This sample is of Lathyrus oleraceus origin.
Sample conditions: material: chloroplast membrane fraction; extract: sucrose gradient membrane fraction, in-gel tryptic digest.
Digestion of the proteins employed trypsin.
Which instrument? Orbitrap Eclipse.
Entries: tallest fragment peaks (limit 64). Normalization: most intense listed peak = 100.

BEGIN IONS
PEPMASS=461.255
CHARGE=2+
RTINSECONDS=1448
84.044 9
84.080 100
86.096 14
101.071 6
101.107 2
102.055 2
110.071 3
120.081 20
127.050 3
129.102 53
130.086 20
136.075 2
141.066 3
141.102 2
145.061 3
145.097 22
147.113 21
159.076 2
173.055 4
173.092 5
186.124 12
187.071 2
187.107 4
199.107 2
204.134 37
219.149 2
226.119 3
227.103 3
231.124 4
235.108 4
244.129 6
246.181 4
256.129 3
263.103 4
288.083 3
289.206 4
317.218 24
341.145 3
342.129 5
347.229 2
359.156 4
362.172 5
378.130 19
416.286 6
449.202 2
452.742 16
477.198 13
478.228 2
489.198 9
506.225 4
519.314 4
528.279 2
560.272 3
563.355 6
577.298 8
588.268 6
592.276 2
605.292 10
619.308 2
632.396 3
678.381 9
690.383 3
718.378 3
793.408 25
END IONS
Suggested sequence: KDDFVLGK (prob. 0.99)
Molecular formula: C42H68N10O13
Calculated monoisotopic mass: 920.4967 Da
Bond coverage: 7 of 7
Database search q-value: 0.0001
Protein: non-specific serine/threonine protein kinase (KIW84_022900, A0A9D5B780)
Residues: 144-151
Species: Pisum sativum
Precursor neutral mass: 920.495 Da
Assigned peaks: 84.08 -> Imm-K-NH3, 129.10 -> y1-H2O, 204.13 -> y2, 793.41 -> y7, 317.22 -> y3, 147.11 -> y1, 120.08 -> Imm-F, 130.09 -> y1-NH3, 378.13 -> internal DDF, 452.74 -> precursor-NH3++, 86.10 -> Imm-L/I, 477.20 -> internal DDFV, 186.12 -> y2-H2O, 605.29 -> b5, 678.38 -> y6, 489.20 -> b4-NH3, 577.30 -> a5, 244.13 -> b2, 563.36 -> y5, 416.29 -> y4, 588.27 -> b5-NH3, 342.13 -> b3-NH3, 362.17 -> internal DFV, 187.11 -> y2-NH3, 506.23 -> b4, 359.16 -> b3, 263.10 -> internal DF, 235.11 -> internal DF-CO, 226.12 -> b2-H2O, 227.10 -> b2-NH3, 690.38 -> a6, 718.38 -> b6, 341.15 -> b3-H2O, 478.23 -> a4, 101.11 -> a1